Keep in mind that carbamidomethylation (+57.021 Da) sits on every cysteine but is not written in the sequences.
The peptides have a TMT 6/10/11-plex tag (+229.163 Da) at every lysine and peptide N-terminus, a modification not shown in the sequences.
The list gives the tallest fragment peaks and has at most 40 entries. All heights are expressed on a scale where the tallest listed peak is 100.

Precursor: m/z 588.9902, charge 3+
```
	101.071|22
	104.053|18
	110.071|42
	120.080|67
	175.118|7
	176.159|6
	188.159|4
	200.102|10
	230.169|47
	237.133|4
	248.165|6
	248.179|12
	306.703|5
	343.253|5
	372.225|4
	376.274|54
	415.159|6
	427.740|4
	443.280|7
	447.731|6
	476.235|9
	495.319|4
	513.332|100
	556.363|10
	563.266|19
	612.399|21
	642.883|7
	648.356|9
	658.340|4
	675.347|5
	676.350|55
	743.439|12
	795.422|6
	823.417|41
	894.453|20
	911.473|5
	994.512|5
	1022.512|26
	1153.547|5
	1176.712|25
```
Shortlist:
1) MDSLFAQMVHK [99%]
PTMs: only the fixed ones
Formula: C73[13C]8H131N17[15N]2O20S2
Bonds covered: 9 of 10
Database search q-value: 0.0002
Protein's organism: Nematostella vectensis
Order taken from the database: M1-D2
Annotation:
  376.274 y1
  513.332 y2
  612.399 y3
  306.703 y3^2+
  743.439 y4
  372.225 y4^2+
  476.235 b2
  563.266 b3
  676.350 b4
  823.417 b5
  894.453 b6
  1022.512 b7
  1153.547 b8
  495.319 y2-H2O
  427.740 y5-NH3^2+
  658.340 b4-H2O
  648.356 a4
  795.422 a5
  994.512 a7
  200.102 AQ internal
  237.133 VH internal
  101.071 imm Q
  104.053 imm M
  110.071 imm H
  120.080 imm F
  230.169 cleaved tag

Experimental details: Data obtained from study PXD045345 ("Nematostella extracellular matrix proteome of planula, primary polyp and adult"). Species sampled: Nematostella vectensis. Sample conditions: material: decellularized mesoglea (extracellular matrix). Proteolytic enzyme: trypsin. The instrument used was Q Exactive.